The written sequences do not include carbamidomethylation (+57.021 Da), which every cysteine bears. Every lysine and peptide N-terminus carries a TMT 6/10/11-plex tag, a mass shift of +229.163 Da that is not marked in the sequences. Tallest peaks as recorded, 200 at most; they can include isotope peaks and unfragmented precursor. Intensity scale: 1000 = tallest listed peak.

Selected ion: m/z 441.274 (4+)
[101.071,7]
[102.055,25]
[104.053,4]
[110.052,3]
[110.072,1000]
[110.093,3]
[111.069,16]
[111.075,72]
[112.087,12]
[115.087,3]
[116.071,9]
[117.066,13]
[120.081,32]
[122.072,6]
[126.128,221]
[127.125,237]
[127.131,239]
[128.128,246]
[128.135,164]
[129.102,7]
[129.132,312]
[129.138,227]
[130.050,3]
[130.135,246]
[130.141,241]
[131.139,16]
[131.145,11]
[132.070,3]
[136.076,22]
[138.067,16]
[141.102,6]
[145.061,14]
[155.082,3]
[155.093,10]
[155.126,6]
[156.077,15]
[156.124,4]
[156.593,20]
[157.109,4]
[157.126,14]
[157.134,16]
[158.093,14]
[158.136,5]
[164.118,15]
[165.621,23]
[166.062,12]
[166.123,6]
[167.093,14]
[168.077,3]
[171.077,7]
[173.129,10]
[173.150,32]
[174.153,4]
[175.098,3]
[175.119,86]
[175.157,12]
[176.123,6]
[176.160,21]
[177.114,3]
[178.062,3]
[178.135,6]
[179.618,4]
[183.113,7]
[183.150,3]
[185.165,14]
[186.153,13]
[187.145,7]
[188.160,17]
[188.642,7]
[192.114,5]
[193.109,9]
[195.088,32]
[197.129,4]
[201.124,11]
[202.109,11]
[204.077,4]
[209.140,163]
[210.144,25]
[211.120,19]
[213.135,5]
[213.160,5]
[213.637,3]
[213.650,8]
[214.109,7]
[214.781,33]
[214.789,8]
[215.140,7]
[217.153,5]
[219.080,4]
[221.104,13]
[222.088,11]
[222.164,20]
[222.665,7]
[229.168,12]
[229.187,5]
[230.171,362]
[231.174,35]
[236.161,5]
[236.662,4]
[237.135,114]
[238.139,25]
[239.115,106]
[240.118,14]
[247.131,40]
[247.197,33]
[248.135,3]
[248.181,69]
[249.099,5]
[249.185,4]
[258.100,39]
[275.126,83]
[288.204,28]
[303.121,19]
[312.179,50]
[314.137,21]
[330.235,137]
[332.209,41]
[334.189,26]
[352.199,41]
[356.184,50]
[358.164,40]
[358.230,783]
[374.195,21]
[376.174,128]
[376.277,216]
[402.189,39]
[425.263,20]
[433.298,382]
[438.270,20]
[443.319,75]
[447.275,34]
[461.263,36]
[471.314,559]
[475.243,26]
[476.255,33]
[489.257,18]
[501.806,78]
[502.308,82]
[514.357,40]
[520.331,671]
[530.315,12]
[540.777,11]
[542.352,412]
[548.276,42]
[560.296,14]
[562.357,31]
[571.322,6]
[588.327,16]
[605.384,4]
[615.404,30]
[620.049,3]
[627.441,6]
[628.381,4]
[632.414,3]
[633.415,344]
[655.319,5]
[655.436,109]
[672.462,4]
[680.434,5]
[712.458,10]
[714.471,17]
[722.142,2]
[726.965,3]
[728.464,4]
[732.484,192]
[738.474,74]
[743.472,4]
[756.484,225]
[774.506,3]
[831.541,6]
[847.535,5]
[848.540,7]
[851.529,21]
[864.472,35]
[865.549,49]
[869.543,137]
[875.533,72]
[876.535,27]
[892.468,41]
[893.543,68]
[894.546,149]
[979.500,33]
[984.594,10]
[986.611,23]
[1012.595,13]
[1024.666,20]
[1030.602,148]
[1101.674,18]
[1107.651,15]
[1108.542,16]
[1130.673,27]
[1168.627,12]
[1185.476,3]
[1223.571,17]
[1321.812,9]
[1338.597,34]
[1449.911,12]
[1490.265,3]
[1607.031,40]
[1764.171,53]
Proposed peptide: QLAITHHVLSGK
Probability correct: 99%
Close rivals: none
Chemical formula: C74[13C]8H138N20[15N]2O20
Calculated monoisotopic mass: 1761.0667 Da
Intensity explained: 81%
Cleavages seen: 11 of 11
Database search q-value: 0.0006
Source protein: UPF0696 protein C11orf68 (C11orf68, Q9H3H3)
Position in protein: 158-169
Taxon: Homo sapiens
Precursor neutral mass: 1761.067 Da
Order not fixed by the main ion series: none
Peak assignments:
m/z 376.277: y1
m/z 188.642: y1 2+
m/z 433.298: y2
m/z 217.153: y2 2+
m/z 520.331: y3
m/z 633.415: y4
m/z 732.484: y5
m/z 869.543: y6
m/z 1107.651: y8
m/z 358.230: b1
m/z 471.314: b2
m/z 542.352: b3
m/z 655.436: b4
m/z 756.484: b5
m/z 893.543: b6
m/z 447.275: b6 2+
m/z 1030.602: b7
m/z 615.404: y4-H2O
m/z 714.471: y5-H2O
m/z 851.529: y6-H2O
m/z 738.474: b5-H2O
m/z 875.533: b6-H2O
m/z 438.270: b6-H2O 2+
m/z 1012.595: b7-H2O
m/z 330.235: a1
m/z 443.319: a2
m/z 514.357: a3
m/z 627.441: a4
m/z 865.549: a6
m/z 117.066: int. SG-CO
m/z 145.061: int. SG
m/z 173.129: int. LS-CO
m/z 183.113: int. LS-H2O
m/z 185.165: int. VL-CO
m/z 187.145: int. IT-CO
m/z 197.129: int. IT-H2O
m/z 201.124: int. LS
m/z 209.140: int. HV-CO
m/z 211.120: int. TH-CO
m/z 213.160: int. VL
m/z 215.140: int. IT
m/z 221.104: int. TH-H2O
m/z 237.135: int. HV
m/z 239.115: int. TH
m/z 247.131: int. HH-CO
m/z 275.126: int. HH
m/z 334.189: int. ITH-H2O
m/z 352.199: int. ITH
m/z 358.164: int. THH-H2O
m/z 374.195: int. HHV
m/z 376.174: int. THH
m/z 475.243: int. THHV
m/z 489.257: int. ITHH
m/z 101.071: Imm-Q
m/z 110.072: Imm-H
m/z 230.171: whole tag
m/z 126.128: reporter
m/z 127.125: reporter
m/z 127.131: reporter
m/z 128.128: reporter
m/z 128.135: reporter
m/z 129.132: reporter
m/z 129.138: reporter
m/z 130.135: reporter
m/z 130.141: reporter
m/z 131.139: reporter
m/z 131.145: reporter
m/z 111.075: Imm-H isotope
m/z 210.144: int. HV-CO isotope
m/z 231.174: whole tag isotope
m/z 238.139: int. HV isotope
m/z 240.118: int. TH isotope
m/z 248.135: int. HH-CO isotope
m/z 876.535: b6-H2O isotope

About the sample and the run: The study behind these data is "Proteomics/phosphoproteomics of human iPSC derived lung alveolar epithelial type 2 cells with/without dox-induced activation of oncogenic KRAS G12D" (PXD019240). Taxonomy: Homo sapiens. Conditions of this sample: strain: iPSC line with NKX2-1 GFP and SFTPC tdTomato reporters; material: iPSC-derived alveolar epithelial type 2 cells; genotype: doxycycline-inducible KRAS G12D in AAVS1; extract: whole proteome; tmt mix: doxycycline vs vehicle. Proteolysis: trypsin. Mass spectrometer used: Q Exactive HF-X. Peaks come from MaxQuant's processed lists, in which most multiply charged fragments are given as 1+.